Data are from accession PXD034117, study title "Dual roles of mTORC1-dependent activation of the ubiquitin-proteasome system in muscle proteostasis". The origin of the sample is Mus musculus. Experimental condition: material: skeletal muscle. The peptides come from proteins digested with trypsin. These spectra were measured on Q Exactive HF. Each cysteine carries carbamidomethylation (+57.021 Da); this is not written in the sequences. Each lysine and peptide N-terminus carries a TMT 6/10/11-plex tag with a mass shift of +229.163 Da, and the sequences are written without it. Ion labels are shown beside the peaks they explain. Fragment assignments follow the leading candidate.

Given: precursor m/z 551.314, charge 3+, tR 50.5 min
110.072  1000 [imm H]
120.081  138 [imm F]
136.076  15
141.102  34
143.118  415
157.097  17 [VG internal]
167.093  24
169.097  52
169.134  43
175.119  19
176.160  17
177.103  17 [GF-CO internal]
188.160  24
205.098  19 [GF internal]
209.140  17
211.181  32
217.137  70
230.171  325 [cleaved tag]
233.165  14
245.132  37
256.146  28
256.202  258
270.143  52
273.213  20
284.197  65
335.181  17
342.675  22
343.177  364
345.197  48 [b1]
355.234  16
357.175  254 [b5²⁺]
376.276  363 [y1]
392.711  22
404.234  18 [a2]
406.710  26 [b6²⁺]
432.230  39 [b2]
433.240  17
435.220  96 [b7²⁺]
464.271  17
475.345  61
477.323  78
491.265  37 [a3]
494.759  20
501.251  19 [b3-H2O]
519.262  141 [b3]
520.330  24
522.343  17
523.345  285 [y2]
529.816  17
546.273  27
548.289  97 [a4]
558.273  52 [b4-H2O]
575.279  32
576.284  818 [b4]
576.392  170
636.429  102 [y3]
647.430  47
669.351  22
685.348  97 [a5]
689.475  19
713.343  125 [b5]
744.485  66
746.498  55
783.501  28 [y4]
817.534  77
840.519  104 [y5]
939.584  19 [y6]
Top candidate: DSSGHVGFIFK - 99%
Mods: only the fixed ones
Chemical formula: C71[13C]8H120N16[15N]2O20
Theoretical neutral mass: 1650.9135 Da
Explained intensity: 64%
Cleavages seen: 10 of 10
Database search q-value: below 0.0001
Protein match: Syntenin-1 (Sdcbp, O08992)
Organism: Mus musculus
Observed mass: 1650.920 Da